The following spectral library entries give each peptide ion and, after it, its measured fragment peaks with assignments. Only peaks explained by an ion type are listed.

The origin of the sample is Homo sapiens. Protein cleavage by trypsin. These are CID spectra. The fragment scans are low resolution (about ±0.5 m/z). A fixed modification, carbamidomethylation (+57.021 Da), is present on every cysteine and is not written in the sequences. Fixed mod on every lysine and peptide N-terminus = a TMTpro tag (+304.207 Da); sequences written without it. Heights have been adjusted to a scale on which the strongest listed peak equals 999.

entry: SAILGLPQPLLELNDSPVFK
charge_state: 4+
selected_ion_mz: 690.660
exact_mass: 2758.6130
productMz: [299.7, 373.7, 397.8, 430.2, 441.2, 451.3, 452.3, 576.3, 598.4, 599.4, 612.3, 676.8, 697.4, 704.4, 746.5, 747.4, 768.9, 794.5, 795.4, 838.5, 859.5, 860.5, 882.5, 951.0, 984.0, 1084.6]
abundance: [37, 101, 380, 235, 43, 440, 42, 118, 646, 120, 67, 51, 41, 33, 390, 96, 37, 189, 55, 169, 999, 302, 40, 533, 187, 78]
annotation: ["y2^2", "b5^2", "y4^2", "b6^2", "y5^2", "y1", "y1+i", "b3", "y2", "y2+i", "y8^2", "y9^2", "y3", "b11^2", "b5", "b5+i", "b12^2", "y4", "y4+i", "y12^2", "b6", "b6+i", "b14^2", "y14^2", "b16^2", "b8"]
Certainty: 99%

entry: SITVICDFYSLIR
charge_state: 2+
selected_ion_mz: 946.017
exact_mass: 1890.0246
productMz: [392.2, 505.3, 588.3, 606.3, 677.4, 687.4, 705.4, 798.4, 799.4, 818.5, 913.5, 936.9, 978.5, 1073.5, 1074.4, 1093.6, 1094.5, 1186.6, 1187.5, 1240.6, 1285.7, 1386.7, 1387.7, 1499.7, 1500.7, 1716.9]
abundance: [135, 155, 65, 196, 62, 87, 327, 999, 280, 273, 222, 188, 79, 285, 95, 639, 149, 400, 119, 96, 217, 443, 135, 198, 69, 75]
annotation: ["b1", "b2", "b3-H2O", "b3", "a4", "b4-H2O", "b4", "y6", "y6+i", "b5", "y7", "p-H2O^2", "b6", "y8", "y8+i", "b7", "b7+i", "y9", "y9+i", "b8", "y10", "y11", "y11+i", "y12", "y12+i", "b12"]
Certainty: 99%

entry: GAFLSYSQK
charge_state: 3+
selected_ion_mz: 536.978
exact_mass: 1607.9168
productMz: [290.2, 333.6, 334.2, 405.2, 415.2, 451.3, 452.2, 458.8, 463.2, 472.1, 515.2, 531.0, 579.3, 579.8, 666.3, 667.4, 693.4, 694.4, 762.4, 763.4, 780.4, 781.4, 916.4, 943.5, 944.5, 1030.5]
abundance: [52, 196, 55, 82, 103, 999, 168, 66, 468, 156, 90, 715, 376, 137, 231, 86, 157, 41, 191, 53, 188, 75, 45, 157, 76, 53]
annotation: ["y2^2", "y3^2", "a1", "a2", "y4^2 or b2-H2O", "y1", "y1+i", "y5^2", "b6-H2O^2", "b6^2", "y6^2", "p-H2O^3", "y2", "b8^2 or y7-H2O^2", "y3", "y3+i", "b4", "b4+i", "b5-H2O", "b5-H2O+i", "b5", "b5+i", "y5", "b6", "b6+i", "b7"]
Certainty: 99%

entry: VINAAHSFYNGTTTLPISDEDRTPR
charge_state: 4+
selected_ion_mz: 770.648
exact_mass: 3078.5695
productMz: [265.2, 387.2, 404.2, 455.8, 499.3, 517.3, 529.3, 631.4, 632.3, 654.3, 702.4, 703.4, 711.3, 751.3, 755.4, 773.5, 830.4, 887.4, 968.9, 969.5, 975.5, 1042.4, 1086.0, 1154.5]
abundance: [143, 109, 188, 241, 326, 133, 91, 261, 105, 100, 564, 255, 103, 131, 350, 95, 278, 410, 697, 541, 225, 558, 999, 222]
annotation: ["y4^2", "y6^2 or b5^2", "b1", "b6^2", "b7^2 or b2-H2O", "b2", "y4", "b3", "b3+i", "b9^2", "b4", "b4+i", "b10^2", "y13^2", "b5-H2O or y6-H2O", "b5 or y6", "y15^2", "y16^2", "y17^2", "b24^3", "y8", "y18^2", "y19^2", "y20^2 or b19^2"]
Certainty: 99%

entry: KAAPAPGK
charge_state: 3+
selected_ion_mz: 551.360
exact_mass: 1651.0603
productMz: [404.7, 440.3, 451.3, 452.3, 488.8, 508.3, 524.3, 605.4, 606.4, 676.4, 677.4, 773.4, 774.4, 844.5, 879.5, 915.5, 1047.6]
abundance: [173, 999, 66, 26, 49, 37, 622, 596, 155, 73, 36, 524, 129, 29, 57, 41, 48]
annotation: ["b2^2", "b3^2", "y1", "y1+i", "b4^2", "y2", "b5^2", "y3", "y3+i", "y4", "y4+i", "y5", "y5+i", "y6", "b3", "y7", "b5"]
Certainty: 99%

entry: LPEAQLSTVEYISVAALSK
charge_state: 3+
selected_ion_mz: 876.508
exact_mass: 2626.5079
productMz: [418.3, 451.3, 452.2, 538.3, 539.4, 613.3, 633.4, 651.4, 652.4, 686.8, 722.4, 723.4, 768.4, 775.5, 793.5, 794.5, 824.9, 843.3, 859.4, 892.5, 909.0, 918.0, 953.5, 956.5, 979.7, 989.0, 1045.5, 1089.0, 1243.7, 1244.7, 1372.8, 1648.8]
abundance: [97, 852, 54, 936, 93, 87, 47, 300, 57, 116, 269, 70, 270, 48, 273, 60, 446, 39, 116, 45, 625, 89, 808, 39, 113, 999, 711, 731, 101, 31, 44, 45]
annotation: ["b1", "y1", "y1+i", "y2", "y2+i", "b9-H2O^2", "y3-H2O", "y3", "y3+i", "b10^2", "y4", "y4+i", "b11^2", "y5-H2O", "y5", "y5+i", "b12^2", "b5", "b13-H2O^2", "y6", "b14-H2O^2", "b14^2", "b15^2", "b6", "y7", "b16^2", "b17^2", "b18^2", "b9", "b9+i", "b10", "b12"]
Certainty: 99%